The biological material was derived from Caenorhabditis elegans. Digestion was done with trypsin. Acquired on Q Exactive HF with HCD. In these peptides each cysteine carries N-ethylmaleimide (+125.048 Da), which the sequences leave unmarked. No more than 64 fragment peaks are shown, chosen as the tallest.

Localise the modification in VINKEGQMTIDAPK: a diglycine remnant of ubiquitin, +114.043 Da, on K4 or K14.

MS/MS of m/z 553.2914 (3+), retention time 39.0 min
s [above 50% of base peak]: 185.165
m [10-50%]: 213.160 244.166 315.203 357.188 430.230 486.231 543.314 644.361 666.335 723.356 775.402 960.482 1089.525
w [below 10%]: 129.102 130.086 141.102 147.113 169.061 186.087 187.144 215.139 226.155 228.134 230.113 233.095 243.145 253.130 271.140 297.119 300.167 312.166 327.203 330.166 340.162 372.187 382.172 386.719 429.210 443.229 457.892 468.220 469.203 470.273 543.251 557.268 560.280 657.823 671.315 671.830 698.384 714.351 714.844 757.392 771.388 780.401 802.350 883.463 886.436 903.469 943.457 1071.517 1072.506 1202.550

Assigned site K4: VINK[+114.0429]EGQMTIDAPK. K4 accounts for y2 at 244.166, y6 at 644.361 and y7 at 775.402, which K14 cannot do.

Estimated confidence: 99%
Fragment ions: {"185.17": "a2", "244.17": "y2", "644.36": "y6", "775.40": "y7", "213.16": "b2", "960.48": "y9", "315.20": "y3", "1089.53": "y10", "357.19": "int(NK[+114.0429])", "430.23": "y4", "543.31": "y5", "666.34": "y11²⁺", "723.36": "y12²⁺", "486.23": "int(NK[+114.0429]E)", "226.16": "y2-H2O", "129.10": "y1-H2O", "147.11": "y1", "943.46": "y9-NH3", "657.82": "y11-NH3²⁺", "1071.52": "y10-H2O", "186.09": "int(GQ)", "187.14": "int(TI-CO)", "1072.51": "y10-NH3", "372.19": "int(K[+114.0429]E)", "714.84": "y12-NH3²⁺", "327.20": "b3", "330.17": "int(TID)", "557.27": "int(K[+114.0429]EGQ)", "883.46": "b7", "757.39": "y7-H2O", "429.21": "int(K[+114.0429]EG)", "233.10": "int(MT)", "215.14": "int(TI)", "903.47": "y8", "468.22": "int(NK[+114.0429]E-H2O)", "698.38": "b5", "886.44": "y8-NH3", "443.23": "y8-H2O²⁺", "771.39": "y13-NH3²⁺", "714.35": "y12-H2O²⁺", "543.25": "int(NK[+114.0429]EG)", "228.13": "int(IN)", "130.09": "y1-NH3", "470.27": "int(INK[+114.0429])"}